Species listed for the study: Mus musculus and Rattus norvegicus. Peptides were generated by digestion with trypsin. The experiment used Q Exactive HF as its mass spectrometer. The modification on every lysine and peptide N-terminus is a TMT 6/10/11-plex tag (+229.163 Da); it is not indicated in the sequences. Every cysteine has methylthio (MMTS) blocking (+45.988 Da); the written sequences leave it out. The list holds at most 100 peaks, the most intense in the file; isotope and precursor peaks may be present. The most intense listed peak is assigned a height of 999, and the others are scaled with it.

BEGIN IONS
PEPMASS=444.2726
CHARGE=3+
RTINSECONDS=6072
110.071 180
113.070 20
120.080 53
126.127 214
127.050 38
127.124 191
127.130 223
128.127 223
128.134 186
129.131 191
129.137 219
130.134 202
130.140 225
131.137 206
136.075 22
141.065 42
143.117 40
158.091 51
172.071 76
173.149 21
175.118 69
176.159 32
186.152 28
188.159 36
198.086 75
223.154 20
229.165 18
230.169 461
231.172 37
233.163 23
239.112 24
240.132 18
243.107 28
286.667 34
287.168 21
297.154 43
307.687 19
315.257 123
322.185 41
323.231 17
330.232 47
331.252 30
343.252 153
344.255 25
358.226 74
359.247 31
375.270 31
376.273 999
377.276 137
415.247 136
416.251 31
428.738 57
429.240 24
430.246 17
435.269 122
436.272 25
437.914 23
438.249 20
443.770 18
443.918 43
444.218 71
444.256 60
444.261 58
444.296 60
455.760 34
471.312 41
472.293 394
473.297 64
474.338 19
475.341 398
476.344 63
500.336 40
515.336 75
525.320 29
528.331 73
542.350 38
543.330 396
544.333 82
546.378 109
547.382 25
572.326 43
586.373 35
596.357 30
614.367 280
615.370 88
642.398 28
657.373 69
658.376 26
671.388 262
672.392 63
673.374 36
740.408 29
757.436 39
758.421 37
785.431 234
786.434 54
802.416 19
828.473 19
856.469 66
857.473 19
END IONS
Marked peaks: reporter at 126.127, reporter at 127.124, reporter at 127.130, reporter at 128.127, reporter at 128.134, reporter at 129.131, reporter at 129.137, reporter at 130.134, reporter at 130.140, reporter at 131.137, tag ion at 230.169, tag ion isotope at 231.172, internal NQ at 243.107, y1-NH3 at 359.247, y1 at 376.273, y1 isotope at 377.276, b2 at 472.293, b2 isotope at 473.297, y2 at 475.341, y2 isotope at 476.344, a3 at 515.336, b3-H2O at 525.320, b3 at 543.330, b3 isotope at 544.333, y3 at 546.378, y3 isotope at 547.382, b4 at 657.373, b4 isotope at 658.376, a5 at 757.436, b5 at 785.431, b5 isotope at 786.434, a6 at 828.473, b6 at 856.469, b6 isotope at 857.473
Top hit: ELANQAVK [60%] / ELANQVAK [15%]
Two adjacent residues could be the other way round.
Observed mass: 1329.796 Da